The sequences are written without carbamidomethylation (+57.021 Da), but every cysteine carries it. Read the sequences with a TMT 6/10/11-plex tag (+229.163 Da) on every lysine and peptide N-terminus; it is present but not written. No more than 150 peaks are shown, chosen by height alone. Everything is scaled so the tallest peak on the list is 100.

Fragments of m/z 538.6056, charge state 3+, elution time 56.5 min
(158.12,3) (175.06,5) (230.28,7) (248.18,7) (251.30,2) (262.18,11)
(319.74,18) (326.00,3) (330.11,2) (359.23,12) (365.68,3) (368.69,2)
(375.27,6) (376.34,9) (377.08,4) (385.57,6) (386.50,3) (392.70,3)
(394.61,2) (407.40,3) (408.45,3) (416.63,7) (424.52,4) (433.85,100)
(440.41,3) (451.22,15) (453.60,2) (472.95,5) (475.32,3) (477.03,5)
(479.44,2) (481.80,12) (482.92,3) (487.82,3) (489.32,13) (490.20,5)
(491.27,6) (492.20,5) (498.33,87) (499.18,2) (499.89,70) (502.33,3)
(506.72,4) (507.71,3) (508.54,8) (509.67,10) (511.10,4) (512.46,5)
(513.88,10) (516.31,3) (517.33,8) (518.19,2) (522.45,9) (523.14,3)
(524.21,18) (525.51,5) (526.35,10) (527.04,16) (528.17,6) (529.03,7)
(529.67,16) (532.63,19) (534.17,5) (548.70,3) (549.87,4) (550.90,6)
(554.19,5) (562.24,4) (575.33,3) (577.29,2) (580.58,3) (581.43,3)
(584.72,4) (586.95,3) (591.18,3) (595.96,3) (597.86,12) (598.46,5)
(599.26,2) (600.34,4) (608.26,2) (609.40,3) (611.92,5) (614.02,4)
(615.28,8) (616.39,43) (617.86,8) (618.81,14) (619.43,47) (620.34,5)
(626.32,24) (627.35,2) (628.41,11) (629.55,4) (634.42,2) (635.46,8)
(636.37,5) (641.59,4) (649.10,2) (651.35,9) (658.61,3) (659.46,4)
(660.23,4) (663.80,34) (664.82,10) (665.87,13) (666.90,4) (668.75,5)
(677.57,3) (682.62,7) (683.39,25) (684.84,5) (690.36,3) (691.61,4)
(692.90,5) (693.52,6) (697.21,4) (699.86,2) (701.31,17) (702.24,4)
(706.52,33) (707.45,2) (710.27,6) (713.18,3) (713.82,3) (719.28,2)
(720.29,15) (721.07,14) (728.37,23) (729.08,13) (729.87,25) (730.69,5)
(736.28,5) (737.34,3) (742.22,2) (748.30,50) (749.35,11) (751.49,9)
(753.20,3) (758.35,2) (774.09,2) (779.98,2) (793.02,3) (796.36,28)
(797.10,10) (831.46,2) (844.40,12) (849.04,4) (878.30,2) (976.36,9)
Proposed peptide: EMESCSEKR (prob. 0.70)
Measured neutral mass: 1612.795 Da
Labelled peaks: 359.23 (b1); 433.85 (b5 2+); 498.33 (y6 2+); 532.63 (y2); 619.43 (b3); 620.34 (b3 iso1); 628.41 (y8 2+); 706.52 (b4); 707.45 (b4 iso1); 748.30 (y4); 749.35 (y4 iso1)

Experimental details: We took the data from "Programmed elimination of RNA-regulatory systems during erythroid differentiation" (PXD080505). Species in the dataset: Homo sapiens and Mus musculus. The sample: material: sorted blood reticulocytes; method: TMT multiplexed, SPS-MS3 with FAIMS; fraction: BPRP fraction 06. The digest was prepared with trypsin. For these spectra the fragmentation method was CID. MS2 resolution: low (0.5 m/z tolerance).